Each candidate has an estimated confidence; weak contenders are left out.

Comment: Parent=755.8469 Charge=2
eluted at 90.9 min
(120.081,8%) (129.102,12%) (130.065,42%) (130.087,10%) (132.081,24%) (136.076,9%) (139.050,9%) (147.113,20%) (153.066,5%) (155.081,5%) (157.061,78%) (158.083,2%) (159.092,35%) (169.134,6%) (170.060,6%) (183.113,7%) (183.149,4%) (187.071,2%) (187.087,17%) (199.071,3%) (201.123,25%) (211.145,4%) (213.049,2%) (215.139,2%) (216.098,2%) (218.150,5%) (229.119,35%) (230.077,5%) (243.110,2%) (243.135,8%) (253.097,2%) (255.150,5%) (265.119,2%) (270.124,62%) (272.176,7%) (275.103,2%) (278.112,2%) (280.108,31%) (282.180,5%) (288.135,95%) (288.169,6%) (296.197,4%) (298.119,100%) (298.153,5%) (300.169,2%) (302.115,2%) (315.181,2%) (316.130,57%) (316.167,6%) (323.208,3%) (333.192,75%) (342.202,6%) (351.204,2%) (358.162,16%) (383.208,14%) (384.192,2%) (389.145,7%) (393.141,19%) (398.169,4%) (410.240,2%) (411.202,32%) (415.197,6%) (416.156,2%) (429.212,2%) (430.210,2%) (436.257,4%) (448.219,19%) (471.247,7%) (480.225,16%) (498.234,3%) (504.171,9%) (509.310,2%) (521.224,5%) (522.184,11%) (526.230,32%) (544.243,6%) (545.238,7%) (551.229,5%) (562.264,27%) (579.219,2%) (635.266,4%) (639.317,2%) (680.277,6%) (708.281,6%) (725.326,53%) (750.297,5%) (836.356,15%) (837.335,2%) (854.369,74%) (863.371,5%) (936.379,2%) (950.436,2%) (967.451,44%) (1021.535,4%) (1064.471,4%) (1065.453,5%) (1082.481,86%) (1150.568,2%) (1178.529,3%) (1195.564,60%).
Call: EWLDIEYNDWK (99%)
Mods: none | Chemical formula: C71H95N15O22 | Monoisotopic mass: 1509.6776 Da | Matched intensity: 70% | Cleavages seen: 9 of 10 | Neutral mass: 1509.679 Da | Order not fixed by the main ion series: E1-W2
Annotated peaks: b2-H2O at 298.12, a2 at 288.14, y8 at 1082.48, y2 at 333.19, y6 at 854.37, y9 at 1195.56, b2 at 316.13, y5 at 725.33, y7 at 967.45, imm. W at 159.09, int LD at 229.12, b3-H2O at 411.20, b4-H2O at 526.23, y4 at 562.26, int LD-CO at 201.12, y1 at 147.11, y3 at 448.22, int YND at 393.14, int DIE at 358.16, y6-H2O at 836.36, y1-H2O at 129.10, int EYND at 522.18, y1-NH3 at 130.09, imm. Y at 136.08, int IE at 243.14, int WL-CO at 272.18, y4-NH3 at 545.24, int LDIE at 471.25, b4 at 544.24, y2-NH3 at 316.17, int WLD at 415.20, int LDI at 342.20, int ND at 230.08, y8-NH3 at 1065.45, int DIEY at 521.22, y8-H2O at 1064.47, y9-NH3 at 1178.53, int IE-CO at 215.14, int NDW at 416.16, b3 at 429.21, y3-H2O at 430.21, int YN at 278.11, b5-H2O at 639.32, y7-NH3 at 950.44, y6-NH3 at 837.34, y2-H2O at 315.18, int DW at 302.12, int WL at 300.17, int YNDW at 579.22

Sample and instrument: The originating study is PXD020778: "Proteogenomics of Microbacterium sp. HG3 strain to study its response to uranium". Species of origin: Microbacterium sp. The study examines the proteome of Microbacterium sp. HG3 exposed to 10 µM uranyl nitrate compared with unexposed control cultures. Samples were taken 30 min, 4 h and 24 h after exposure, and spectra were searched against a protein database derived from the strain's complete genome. Experimental condition: strain: HG3. Digestion was done with trypsin. The instrument was Q Exactive HF.